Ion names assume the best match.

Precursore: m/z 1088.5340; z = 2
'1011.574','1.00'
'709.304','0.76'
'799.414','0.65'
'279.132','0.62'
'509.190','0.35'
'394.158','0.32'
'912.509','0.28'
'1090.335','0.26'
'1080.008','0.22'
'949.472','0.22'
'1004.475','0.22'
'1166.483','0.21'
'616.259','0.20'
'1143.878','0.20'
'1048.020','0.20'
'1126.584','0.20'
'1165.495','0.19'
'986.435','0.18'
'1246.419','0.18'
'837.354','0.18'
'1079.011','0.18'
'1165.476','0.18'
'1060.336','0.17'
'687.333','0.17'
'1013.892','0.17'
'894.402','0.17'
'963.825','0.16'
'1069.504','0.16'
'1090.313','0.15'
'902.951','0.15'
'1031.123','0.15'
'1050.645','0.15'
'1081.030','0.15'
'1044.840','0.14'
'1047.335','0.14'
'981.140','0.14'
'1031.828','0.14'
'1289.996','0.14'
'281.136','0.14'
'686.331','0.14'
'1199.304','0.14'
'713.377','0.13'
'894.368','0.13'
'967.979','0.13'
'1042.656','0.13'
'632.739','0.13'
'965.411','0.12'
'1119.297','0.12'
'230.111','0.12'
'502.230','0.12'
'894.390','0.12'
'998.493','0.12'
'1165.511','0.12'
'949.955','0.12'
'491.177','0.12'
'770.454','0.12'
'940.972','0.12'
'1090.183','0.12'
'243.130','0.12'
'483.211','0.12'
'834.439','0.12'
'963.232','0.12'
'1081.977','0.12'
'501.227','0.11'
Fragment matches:
y2 279.132
y3 394.158
y4 509.190
y6 709.304
y7 837.354
y8 894.390
y11 1165.495
y17²⁺ 902.951
b2 243.130
b6 686.331
b7 799.414
b8 912.509
b9 1011.574
b16²⁺ 834.439
b18²⁺ 949.472
y4-H2O 491.177
b18-NH3²⁺ 940.972
precursor-NH3²⁺ 1080.008
internal QT 230.111
Rank 1: LEEGKEILVGDVGQTVDDPY - very strong, 99%
Modified residues: none; Elemental formula: C95H150N22O36; Intensity explained: 46%; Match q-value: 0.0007; From protein: Cofilin-1 (Cfl1, P18760); Measured neutral mass: 2175.053 Da; Order not fixed by the main ion series: L1-E2, G4-E6, G10-V12, T15-V16, P19-Y20

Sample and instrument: Taxon: Mus musculus. Sample details: material: plasma; extract: endogenous peptide extract. Sample preparation did not include digestion with a protease. Recorded on timsTOF HT.